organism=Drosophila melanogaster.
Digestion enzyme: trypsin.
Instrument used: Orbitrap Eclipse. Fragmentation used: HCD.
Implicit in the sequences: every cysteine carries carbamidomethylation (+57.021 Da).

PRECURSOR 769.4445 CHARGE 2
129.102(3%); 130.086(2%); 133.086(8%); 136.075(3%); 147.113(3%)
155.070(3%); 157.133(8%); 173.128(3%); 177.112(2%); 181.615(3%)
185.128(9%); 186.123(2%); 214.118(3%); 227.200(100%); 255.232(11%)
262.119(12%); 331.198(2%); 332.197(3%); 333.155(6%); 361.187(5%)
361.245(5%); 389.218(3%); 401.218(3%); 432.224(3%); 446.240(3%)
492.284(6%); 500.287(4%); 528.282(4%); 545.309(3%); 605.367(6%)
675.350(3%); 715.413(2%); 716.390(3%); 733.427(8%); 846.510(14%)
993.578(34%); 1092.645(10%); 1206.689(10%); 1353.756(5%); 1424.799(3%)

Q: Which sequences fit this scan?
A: IAFNVFLQLMTIK
Chance of being right: 99%

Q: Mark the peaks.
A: 993.578 is y8, 846.510 is y7, 262.119 is int FN, 1092.645 is y9, 1206.689 is y10, 185.128 is b2, 733.427 is y6, 157.133 is a2, 605.367 is y5, 492.284 is y4, 333.155 is int AFN, 361.245 is y3, 1353.756 is y11, 361.187 is int FNV, 528.282 is b5-NH3, 446.240 is b4, 332.197 is b3, 432.224 is int AFNV, 147.113 is y1, 389.218 is int FLQ, 1424.799 is y12, 545.309 is b5, 675.350 is b6-NH3, 129.102 is y1-H2O, 214.118 is int NV, 186.123 is int NV-CO, 130.086 is y1-NH3, 715.413 is y6-H2O

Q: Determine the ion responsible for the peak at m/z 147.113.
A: m/z 147.113 = y1; the last residue (K), charge 1+.

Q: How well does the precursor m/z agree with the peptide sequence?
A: Against the calculated m/z of 769.4442, the error is +0.4 ppm.

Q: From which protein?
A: RE19335p (CG17493, Q8SXJ8), residues 187 to 199; it is shared, with other genes numbering 1.